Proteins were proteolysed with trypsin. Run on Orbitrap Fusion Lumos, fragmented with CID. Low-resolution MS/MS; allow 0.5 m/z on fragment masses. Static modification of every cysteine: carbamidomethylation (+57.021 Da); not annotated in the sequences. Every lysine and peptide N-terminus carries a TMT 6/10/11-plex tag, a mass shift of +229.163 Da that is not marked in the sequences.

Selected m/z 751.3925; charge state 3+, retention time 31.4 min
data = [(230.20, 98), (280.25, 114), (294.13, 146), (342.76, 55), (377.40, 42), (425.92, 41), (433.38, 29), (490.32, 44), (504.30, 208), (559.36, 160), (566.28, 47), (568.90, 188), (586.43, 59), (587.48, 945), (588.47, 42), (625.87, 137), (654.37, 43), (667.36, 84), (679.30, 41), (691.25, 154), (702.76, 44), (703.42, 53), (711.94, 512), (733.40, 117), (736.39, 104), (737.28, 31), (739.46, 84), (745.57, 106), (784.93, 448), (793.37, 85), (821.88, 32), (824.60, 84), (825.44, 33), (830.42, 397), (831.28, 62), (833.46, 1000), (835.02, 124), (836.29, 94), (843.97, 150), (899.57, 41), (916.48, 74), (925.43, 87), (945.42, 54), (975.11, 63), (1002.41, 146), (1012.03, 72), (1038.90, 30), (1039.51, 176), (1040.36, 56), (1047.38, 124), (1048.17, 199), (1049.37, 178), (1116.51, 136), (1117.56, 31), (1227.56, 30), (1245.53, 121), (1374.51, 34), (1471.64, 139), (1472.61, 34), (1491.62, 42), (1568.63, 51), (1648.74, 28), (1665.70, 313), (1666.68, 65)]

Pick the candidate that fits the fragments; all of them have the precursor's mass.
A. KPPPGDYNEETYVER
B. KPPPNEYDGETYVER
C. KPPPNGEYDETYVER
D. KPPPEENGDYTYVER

D, KPPPEENGDYTYVER.

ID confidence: 0.99
Peak assignments: 294.13 (b1^2+), 342.76 (b2^2+), 504.30 (b5^2+), 566.28 (y4), 568.90 (b6^2+), 587.48 (b1), 588.47 (b1 13C), 625.87 (b7^2+), 654.37 (b8^2+), 667.36 (y5), 711.94 (b9^2+), 736.39 (y12^2+), 745.57 (parent-H2O^3+), 784.93 (y13^2+), 793.37 (b10^2+), 824.60 (y14-H2O^2+), 830.42 (y6), 831.28 (y6 13C), 833.46 (y14^2+), 835.02 (b11-H2O^2+), 843.97 (b11^2+), 916.48 (b12-H2O^2+), 925.43 (b12^2+), 945.42 (y7), 975.11 (b13^2+), 1002.41 (y8), 1039.51 (b14^2+), 1116.51 (y9), 1117.56 (y9 13C), 1227.56 (y10-H2O), 1245.53 (y10), 1374.51 (y11), 1471.64 (y12), 1472.61 (y12 13C), 1568.63 (y13), 1648.74 (y14-NH3), 1665.70 (y14), 1666.68 (y14 13C)